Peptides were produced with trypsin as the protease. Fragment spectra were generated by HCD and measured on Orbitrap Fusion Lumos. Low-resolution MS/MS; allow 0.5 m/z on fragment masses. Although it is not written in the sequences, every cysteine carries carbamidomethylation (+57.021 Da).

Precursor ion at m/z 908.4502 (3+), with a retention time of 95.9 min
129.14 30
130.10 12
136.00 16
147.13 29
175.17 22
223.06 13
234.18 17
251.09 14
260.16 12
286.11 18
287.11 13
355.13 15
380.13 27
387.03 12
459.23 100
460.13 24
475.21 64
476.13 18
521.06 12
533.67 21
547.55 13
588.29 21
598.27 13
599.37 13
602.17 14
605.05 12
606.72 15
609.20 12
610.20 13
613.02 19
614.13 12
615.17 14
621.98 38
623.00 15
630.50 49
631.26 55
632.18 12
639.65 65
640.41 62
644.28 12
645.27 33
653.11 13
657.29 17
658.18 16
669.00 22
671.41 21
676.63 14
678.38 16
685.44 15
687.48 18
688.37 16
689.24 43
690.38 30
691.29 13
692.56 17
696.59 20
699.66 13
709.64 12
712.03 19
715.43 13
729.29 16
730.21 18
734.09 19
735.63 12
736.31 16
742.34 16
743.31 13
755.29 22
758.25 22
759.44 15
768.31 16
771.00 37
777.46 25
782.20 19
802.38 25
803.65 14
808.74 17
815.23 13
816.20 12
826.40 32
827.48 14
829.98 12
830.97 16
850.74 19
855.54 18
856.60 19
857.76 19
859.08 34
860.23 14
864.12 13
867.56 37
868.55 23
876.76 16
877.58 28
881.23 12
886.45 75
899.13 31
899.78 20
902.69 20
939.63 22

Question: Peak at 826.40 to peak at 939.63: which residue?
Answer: The interval measures 113.23 and matches leucine or isoleucine (L/I), residue mass 113.08.

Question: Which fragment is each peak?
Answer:
147.13	y(1)
260.16	y(2)
639.65	y(5)
867.56	y(7)
771.00	y(13)++
826.40	b(7)
939.63	b(8)
827.48	b(7) isotope
868.55	y(7) isotope

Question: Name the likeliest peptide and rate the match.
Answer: {"LRQLEDAIEDCTNAVKLDDTYIK": "90%"}

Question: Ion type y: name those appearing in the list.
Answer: y1, y2, y5, y7 and y13.

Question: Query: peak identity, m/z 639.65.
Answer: m/z 639.65 is labelled y(5), which refers to the last 5 residues (DTYIK), charge 1+.

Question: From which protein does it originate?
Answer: DnaJ homolog subfamily C member 7 (Dnajc7, Q9QYI3), residues 307 to 329.

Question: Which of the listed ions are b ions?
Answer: b7 and b8.